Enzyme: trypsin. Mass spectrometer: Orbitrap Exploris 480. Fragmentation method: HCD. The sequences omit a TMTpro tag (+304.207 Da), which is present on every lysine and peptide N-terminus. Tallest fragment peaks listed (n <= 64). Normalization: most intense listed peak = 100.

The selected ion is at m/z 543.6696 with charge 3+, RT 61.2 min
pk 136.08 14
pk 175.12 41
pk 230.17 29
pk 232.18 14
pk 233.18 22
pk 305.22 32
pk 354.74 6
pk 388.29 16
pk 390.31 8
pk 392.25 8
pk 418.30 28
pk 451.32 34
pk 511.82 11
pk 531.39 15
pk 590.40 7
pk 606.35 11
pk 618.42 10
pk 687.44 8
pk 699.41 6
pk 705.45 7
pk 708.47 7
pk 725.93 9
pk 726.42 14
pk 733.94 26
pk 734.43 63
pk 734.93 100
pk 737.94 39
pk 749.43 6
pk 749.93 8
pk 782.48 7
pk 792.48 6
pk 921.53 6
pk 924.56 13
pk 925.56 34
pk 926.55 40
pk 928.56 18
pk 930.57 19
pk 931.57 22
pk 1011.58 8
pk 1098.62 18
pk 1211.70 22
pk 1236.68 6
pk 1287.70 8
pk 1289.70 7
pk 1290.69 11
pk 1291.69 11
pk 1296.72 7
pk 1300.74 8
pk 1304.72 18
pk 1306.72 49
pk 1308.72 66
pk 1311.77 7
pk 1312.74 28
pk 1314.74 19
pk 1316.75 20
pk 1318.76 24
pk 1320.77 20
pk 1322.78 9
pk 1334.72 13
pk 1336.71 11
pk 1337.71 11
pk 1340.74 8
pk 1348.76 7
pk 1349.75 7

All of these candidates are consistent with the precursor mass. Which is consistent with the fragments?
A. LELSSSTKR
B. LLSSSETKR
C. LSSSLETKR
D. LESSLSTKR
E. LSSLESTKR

B, LLSSSETKR. The b and y ions that match come to 7 for A, 13 for B, 8 for C, 7 for D and 9 for E.

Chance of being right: 99%
What each peak is: 175.12 is y1 | 305.22 is whole tag | 418.30 is b1 | 1211.70 is y8 | 1098.62 is y7 | 531.39 is b2 | 606.35 is y8^2+ | 618.42 is b3 | 390.31 is a1 | 1011.58 is y6 | 687.44 is b4-H2O | 590.40 is y2-NH3 | 708.47 is y3 | 705.45 is b4 | 354.74 is y3^2+ | 921.53 is b6 | 792.48 is b5